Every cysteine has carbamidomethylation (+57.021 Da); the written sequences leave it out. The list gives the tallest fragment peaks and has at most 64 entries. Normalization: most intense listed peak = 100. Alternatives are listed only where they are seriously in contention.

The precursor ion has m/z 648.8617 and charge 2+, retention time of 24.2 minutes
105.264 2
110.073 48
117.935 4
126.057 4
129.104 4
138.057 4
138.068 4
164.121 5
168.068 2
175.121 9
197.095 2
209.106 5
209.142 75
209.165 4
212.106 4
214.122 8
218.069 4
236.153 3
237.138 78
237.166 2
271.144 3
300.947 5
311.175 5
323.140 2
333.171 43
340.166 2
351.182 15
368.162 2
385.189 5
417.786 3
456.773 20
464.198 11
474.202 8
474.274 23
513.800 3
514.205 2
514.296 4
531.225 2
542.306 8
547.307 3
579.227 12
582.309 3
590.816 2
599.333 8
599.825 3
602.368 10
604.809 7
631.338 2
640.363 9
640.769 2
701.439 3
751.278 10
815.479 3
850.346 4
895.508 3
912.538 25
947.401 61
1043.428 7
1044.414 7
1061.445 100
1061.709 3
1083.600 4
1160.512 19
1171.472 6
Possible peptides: {"VNGNPNVKPTTR": 0.99}
Error: +11.0 ppm; Explained intensity: 19%; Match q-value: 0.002; Precursor neutral mass: 1295.709 Da; Specificity: one end was not made by the enzyme; Order taken from the database: P9-T11
Fragment annotation: y1 at 175.121 | b2-NH3 at 197.095 | b2 at 214.122 | b3 at 271.144 | b4-NH3 at 368.162 | b4 at 385.189 | y8^2 at 456.773 | y4 at 474.274 | y9^2 at 513.800 | y10^2 at 542.306 | y11-NH3^2 at 590.816 | y11^2 at 599.333 | y5 at 602.368 | y6 at 701.439 | y7 at 815.479 | y8-NH3 at 895.508 | y8 at 912.538 | y10 at 1083.600

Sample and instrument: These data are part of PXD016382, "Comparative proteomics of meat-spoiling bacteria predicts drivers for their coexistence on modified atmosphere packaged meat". Experimental condition: material: bacterial cells; medium: meat simulation medium; time: exponential growth phase. Protease for the digest: trypsin. MS/MS on Q Exactive HF-X, fragmentation by HCD.